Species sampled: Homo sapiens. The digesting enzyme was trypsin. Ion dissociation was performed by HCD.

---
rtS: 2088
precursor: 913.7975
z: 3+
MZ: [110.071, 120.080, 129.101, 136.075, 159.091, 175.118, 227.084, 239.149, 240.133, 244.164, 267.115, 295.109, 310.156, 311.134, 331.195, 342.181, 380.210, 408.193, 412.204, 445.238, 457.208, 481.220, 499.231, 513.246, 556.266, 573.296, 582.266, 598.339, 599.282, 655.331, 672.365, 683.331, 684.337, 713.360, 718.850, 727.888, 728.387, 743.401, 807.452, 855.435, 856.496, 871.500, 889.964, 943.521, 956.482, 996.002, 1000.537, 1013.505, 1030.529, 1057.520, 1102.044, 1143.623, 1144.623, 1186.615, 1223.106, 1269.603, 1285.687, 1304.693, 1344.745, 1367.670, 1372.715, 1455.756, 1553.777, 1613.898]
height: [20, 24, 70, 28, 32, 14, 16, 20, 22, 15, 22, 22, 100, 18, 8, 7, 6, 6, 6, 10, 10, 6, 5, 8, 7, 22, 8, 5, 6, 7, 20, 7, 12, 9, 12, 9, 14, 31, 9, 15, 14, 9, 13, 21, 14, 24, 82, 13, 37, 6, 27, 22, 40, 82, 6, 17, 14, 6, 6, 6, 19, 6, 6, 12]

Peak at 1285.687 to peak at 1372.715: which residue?
A residue mass of 87.032, that of serine (S), matches the observed gap of 87.028.

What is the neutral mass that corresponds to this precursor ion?
Multiplying (m/z − 1.00728) by 3 gives a neutral mass of 2738.371 Da.

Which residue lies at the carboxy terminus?
Lysine (K).

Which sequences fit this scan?
KQPMLDAATGK(bio)SVWGSLAVQNSPK
Estimated confidence: 0.90

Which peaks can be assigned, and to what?
244.16 [y2] | 331.20 [y3] | 445.24 [y4] | 573.30 [y5] | 672.37 [y6] | 743.40 [y7] | 943.52 [y9] | 1000.54 [y10] | 1186.62 [y11] | 1285.69 [y12] | 1372.72 [y13] | 598.34 [b5] | 713.36 [b6] | 855.44 [b8] | 956.48 [b9] | 1013.51 [b10] | 1367.67 [b11] | 684.34 [b11^2] | 1553.78 [b13] | 129.10 [y1-18] | 556.27 [y5-17] | 655.33 [y6-17] | 239.15 [b2-18] | 240.13 [b2-17] | 120.08 [b2-18^2] | 718.85 [b12-18^2] | 342.18 [int(PML)] | 457.21 [int(PMLD)] | 481.22 [int(GK(bio)S-18)] | 499.23 [int(GK(bio)S)] | 513.25 [int(TGK(bio))] | 599.28 [int(PMLDAA)] | 159.09 [imm. W]

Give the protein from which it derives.
Negative elongation factor E (NELFE, P18615), residues 332 to 355.